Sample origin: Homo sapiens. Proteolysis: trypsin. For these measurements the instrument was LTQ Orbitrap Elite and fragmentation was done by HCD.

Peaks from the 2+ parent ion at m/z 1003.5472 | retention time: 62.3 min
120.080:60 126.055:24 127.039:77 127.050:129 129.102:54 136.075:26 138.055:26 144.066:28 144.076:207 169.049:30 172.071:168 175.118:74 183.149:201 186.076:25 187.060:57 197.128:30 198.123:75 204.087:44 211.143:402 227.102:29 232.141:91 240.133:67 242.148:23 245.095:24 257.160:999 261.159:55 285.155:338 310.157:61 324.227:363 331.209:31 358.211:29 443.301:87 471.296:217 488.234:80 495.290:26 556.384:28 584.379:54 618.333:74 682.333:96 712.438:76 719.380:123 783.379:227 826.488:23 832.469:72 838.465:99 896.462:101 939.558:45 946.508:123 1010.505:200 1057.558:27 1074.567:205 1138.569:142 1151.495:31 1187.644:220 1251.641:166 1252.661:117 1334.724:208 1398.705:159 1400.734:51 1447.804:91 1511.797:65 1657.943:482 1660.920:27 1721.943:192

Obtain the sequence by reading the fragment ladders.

Taking the precursor at m/z 1003.5472 with its charge of 2+, we get a neutral mass of 2005.080 Da.

The y series goes from the C-terminus, and its starting value is water plus a proton (19.018):
y1 175.118: +156.100 = R
y2 232.141: +57.023 = G
y3 331.209: +99.068 = V
y ion 682.333: +351.124 = residues not identified by this step
y ion 783.379: +101.046 = T
y ion 896.462: +113.083 = L/I
y ion 1010.505: +114.043 = N
y ion 1138.569: +128.064 = Q
y ion 1251.641: +113.072 = L/I
y ion 1398.705: +147.064 = F
y ion 1511.797: +113.092 = L/I
y ion 1721.943: +210.146 = maybe L/I + P; order not shown
What is left from the last y ion to MH+: 284.14 = maybe F + H, or Q + R; order not shown

Reading the b ions from the N-terminus, with a proton (1.007) as the start:
b1 172.071: +171.064 = N with the terminal +57.02
b2 285.155: +113.084 = L/I
b4 495.290: +210.135 = maybe L/I + P; order not shown

That gives [Carbamidomethyl]-NL<gap 210.135>LFLQNLT<gap 351.124>VGR; these steps do not settle the rest. Mass does not tell L from I, so L stands for either.

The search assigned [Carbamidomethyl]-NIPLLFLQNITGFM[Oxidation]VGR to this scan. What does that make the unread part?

210.135 Da is PL, whose residues add up to 210.137.
351.124 Da is GFM[Oxidation], whose residues add up to 351.125.
The whole peptide comes to 2005.082 Da, against 2005.080 measured.

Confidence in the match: 0.90
Fragment annotation: 120.080 -> immonium F; 144.076 -> a1; 172.071 -> b1; 175.118 -> y1; 183.149 -> internal IP-CO; 211.143 -> internal IP; 232.141 -> y2; 242.148 -> internal LQ; 257.160 -> a2; 261.159 -> internal LF; 285.155 -> b2; 324.227 -> internal IPL; 331.209 -> y3; 471.296 -> internal PLLF; 495.290 -> b4; 584.379 -> internal PLLFL; 618.333 -> y6-CH4SO; 682.333 -> y6; 712.438 -> internal PLLFLQ; 719.380 -> y7-CH4SO; 783.379 -> y7; 832.469 -> y8-CH4SO; 896.462 -> y8; 946.508 -> y9-CH4SO; 1010.505 -> y9; 1074.567 -> y10-CH4SO; 1138.569 -> y10; 1187.644 -> y11-CH4SO; 1251.641 -> y11; 1334.724 -> y12-CH4SO; 1398.705 -> y12; 1447.804 -> y13-CH4SO; 1511.797 -> y13; 1657.943 -> y15-CH4SO; 1721.943 -> y15